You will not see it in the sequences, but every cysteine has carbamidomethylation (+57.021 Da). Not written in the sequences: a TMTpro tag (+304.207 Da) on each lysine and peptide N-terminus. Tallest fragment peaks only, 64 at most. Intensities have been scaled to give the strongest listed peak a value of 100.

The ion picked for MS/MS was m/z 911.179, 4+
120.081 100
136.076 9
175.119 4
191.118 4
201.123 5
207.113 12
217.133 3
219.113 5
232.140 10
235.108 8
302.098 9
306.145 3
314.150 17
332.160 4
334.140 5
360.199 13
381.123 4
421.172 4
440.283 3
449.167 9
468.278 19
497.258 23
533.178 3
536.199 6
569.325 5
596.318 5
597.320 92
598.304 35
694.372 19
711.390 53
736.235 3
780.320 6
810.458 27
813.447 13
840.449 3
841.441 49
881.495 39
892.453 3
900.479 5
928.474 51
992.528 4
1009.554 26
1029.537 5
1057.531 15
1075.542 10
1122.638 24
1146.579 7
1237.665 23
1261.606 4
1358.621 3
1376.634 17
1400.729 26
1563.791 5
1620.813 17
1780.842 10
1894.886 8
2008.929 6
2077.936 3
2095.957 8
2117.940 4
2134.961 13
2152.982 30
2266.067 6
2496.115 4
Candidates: {"YEPFSFADDIGSNNCGYYDLQAVLTHQGR": "99%"}
Modified residues: only the fixed ones; Matched intensity: 95%; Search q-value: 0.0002; Order not fixed by the main ion series: none
Peak annotations: 120.081 -> Imm-F; 136.076 -> Imm-Y; 175.119 -> y(1); 191.118 -> int. FA-CO; 207.113 -> int. FS-CO; 219.113 -> int. FA; 232.140 -> y(2); 235.108 -> int. FS; 302.098 -> int. ADD; 306.145 -> int. SFA; 314.150 -> int. PFS-H2O; 332.160 -> int. PFS; 334.140 -> int. FAD; 360.199 -> y(3); 381.123 -> int. CGY; 421.172 -> int. SFAD; 440.283 -> a(1); 449.167 -> int. FADD; 468.278 -> b(1); 497.258 -> y(4); 569.325 -> a(2); 597.320 -> b(2); 598.304 -> y(5); 694.372 -> b(3); 711.390 -> y(6); 810.458 -> y(7); 813.447 -> a(4); 841.441 -> b(4); 881.495 -> y(8); 900.479 -> a(5); 928.474 -> b(5); 992.528 -> y(9)-NH3; 1009.554 -> y(9); 1057.531 -> b(6)-H2O; 1075.542 -> b(6); 1122.638 -> y(10); 1146.579 -> b(7); 1237.665 -> y(11); 1261.606 -> b(8); 1358.621 -> b(9)-H2O; 1376.634 -> b(9); 1400.729 -> y(12); 1563.791 -> y(13); 1620.813 -> y(14); 1780.842 -> y(15); 1894.886 -> y(16); 2008.929 -> y(17); 2077.936 -> y(18)-H2O; 2095.957 -> y(18); 2134.961 -> y(19)-H2O; 2152.982 -> y(19); 2266.067 -> y(20); 2496.115 -> y(22)

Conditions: Species sampled: Rattus norvegicus. The digest was prepared with trypsin. Note that the instrument was Q Exactive HF.